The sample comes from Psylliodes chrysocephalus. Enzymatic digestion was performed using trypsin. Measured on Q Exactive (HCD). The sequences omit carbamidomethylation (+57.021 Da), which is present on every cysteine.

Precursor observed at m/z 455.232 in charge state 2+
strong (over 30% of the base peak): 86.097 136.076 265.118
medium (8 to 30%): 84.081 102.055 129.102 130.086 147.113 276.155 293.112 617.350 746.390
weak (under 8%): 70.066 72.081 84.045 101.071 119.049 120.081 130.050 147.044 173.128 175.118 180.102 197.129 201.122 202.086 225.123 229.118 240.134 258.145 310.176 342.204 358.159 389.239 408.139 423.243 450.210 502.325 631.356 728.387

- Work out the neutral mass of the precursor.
  (m/z − 1.00728) × 2 = 908.449 Da.

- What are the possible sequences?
  YEDIIEK
Probability correct: 99%

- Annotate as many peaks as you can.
  84.045 immonium E-H2O | 84.081 immonium K-NH3 | 86.097 immonium L/I | 102.055 immonium E | 129.102 y1-H2O+ | 130.086 y1-NH3+ | 136.076 immonium Y | 147.113 y1+ | 201.122 internal DI-CO | 229.118 internal DI | 258.145 y2-H2O+ | 265.118 a2+ | 276.155 y2+ | 293.112 b2+ | 342.204 internal DII | 358.159 internal EDI | 389.239 y3+ | 408.139 b3+ | 502.325 y4+ | 617.350 y5+ | 728.387 y6-H2O+ | 746.390 y6+

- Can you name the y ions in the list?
  y1, y2, y3, y4, y5 and y6.

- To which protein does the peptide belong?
  long-chain-fatty-acid--CoA ligase (PSYICH_LOCUS13711, A0A9P0D114), residues 705 to 711.

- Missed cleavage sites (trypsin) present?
  No.